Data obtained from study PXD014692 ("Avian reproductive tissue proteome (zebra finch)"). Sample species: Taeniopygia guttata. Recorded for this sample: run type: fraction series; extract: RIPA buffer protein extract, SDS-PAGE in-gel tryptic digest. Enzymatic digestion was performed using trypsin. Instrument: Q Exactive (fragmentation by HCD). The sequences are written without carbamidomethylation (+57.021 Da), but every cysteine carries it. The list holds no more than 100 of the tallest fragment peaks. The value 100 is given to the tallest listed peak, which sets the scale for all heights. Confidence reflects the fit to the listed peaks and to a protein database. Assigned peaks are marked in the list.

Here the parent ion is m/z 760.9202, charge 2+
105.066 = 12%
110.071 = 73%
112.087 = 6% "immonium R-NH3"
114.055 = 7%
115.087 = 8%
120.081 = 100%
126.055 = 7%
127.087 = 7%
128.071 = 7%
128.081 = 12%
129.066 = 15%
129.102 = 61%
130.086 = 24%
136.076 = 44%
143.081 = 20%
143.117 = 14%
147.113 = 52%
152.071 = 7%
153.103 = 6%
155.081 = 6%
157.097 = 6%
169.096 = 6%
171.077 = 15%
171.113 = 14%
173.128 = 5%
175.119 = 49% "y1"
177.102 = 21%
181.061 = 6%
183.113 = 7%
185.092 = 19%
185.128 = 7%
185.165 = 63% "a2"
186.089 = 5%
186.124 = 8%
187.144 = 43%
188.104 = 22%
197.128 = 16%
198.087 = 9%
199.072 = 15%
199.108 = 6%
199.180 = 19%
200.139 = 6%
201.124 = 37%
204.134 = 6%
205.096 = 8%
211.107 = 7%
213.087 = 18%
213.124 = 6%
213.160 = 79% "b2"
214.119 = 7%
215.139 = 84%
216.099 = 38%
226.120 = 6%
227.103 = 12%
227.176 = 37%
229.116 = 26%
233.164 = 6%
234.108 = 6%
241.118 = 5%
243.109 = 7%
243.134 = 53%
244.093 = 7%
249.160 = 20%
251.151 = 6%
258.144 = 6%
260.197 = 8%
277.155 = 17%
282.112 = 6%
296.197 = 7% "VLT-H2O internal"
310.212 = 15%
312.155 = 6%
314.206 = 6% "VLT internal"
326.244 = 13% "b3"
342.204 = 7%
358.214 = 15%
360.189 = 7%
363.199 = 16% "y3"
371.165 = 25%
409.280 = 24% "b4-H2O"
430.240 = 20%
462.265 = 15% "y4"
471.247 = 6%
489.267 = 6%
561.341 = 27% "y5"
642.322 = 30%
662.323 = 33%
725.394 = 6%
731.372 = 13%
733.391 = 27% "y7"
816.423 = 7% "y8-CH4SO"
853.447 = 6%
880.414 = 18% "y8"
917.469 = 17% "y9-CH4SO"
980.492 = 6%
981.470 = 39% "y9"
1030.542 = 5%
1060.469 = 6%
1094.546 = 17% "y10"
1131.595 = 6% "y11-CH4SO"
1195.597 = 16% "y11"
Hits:
1. LVLTLTM(+15.99)GN(+0.98)VVSTR [98%]
Theoretical neutral mass: 1519.8280 Da
Precursor mass error: -1.4 ppm
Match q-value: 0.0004
Measured neutral mass: 1519.826 Da
Order not fixed by the main ion series: L1-V2, G8-N9, S12-T13